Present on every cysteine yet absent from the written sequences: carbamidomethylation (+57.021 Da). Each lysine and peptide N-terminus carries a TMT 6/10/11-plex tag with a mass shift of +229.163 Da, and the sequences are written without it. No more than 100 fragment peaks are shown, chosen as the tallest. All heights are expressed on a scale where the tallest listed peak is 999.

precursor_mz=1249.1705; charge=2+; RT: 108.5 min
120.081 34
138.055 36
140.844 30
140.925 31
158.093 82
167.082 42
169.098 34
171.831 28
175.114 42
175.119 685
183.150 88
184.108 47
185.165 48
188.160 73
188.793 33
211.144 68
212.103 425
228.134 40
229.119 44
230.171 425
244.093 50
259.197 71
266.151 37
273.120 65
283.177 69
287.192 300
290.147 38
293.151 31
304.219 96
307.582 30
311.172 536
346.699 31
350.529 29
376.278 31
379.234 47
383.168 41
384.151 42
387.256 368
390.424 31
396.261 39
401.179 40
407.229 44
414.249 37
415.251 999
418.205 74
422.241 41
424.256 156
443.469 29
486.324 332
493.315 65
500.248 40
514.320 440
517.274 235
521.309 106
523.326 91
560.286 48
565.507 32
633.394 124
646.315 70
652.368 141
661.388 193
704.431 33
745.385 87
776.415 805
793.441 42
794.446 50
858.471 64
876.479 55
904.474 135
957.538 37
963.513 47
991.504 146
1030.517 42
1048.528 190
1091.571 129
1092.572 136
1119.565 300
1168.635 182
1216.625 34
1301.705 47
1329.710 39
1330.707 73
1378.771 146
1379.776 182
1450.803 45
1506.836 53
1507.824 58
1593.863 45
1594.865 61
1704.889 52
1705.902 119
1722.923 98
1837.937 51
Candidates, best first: {"GQVFDQSGAPLPNVIVEVQDR": 0.99}
Modifications: only the fixed ones | Mass error: +3.6 ppm | Matched intensity: 85% | Source protein: Carboxypeptidase M (Cpm, Q80V42) | Species: Mus musculus | Precursor neutral mass: 2496.326 Da | Stretches of unproven order: P12-N13
Peak labels: y1 at 175.119; y2 at 290.147; y3 at 418.205; y4 at 517.274; y5 at 646.315; y6 at 745.385; y7 at 858.471; y8 at 957.538; y10 at 1168.635; y12 at 1378.771; y14 at 1506.836; y15 at 1593.863; b1 at 287.192; b2 at 415.251; b3 at 514.320; b4 at 661.388; b5 at 776.415; b6 at 904.474; b7 at 991.504; b8 at 1048.528; b9 at 1119.565; b10 at 1216.625; b11 at 1329.710; y1-NH3 at 158.093; y2-NH3 at 273.120; y3-NH3 at 401.179; y4-NH3 at 500.248; y16-NH3 at 1704.889; b8-H2O at 1030.517; a1 at 259.197; a2 at 387.256; a3 at 486.324; a4 at 633.394; a6 at 876.479; a7 at 963.513; a9 at 1091.571; a11 at 1301.705; int. AP at 169.098; int. PL-CO at 183.150; int. PN-CO at 184.108; int. PL at 211.144; int. PN at 212.103; int. QV at 228.134; int. VE at 229.119; int. DQ at 244.093; int. PNV at 311.172; int. APLP at 379.234; int. PLPN at 422.241; int. LPNV at 424.256; int. PLPNV at 521.309; int. PNVIV at 523.326; int. PNVIVE at 652.368; immonium F at 120.081; tag ion at 230.171; a9 13C at 1092.572; y12 13C at 1379.776; y15 13C at 1594.865

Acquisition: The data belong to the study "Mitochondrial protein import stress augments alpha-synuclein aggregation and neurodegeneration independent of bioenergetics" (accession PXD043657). Sample source (organism): Mus musculus. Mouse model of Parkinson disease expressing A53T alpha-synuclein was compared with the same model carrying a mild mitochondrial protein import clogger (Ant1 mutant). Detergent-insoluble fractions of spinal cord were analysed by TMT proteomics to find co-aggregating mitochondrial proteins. The proteins were cleaved with trypsin. Acquisition was done on Orbitrap Fusion Lumos.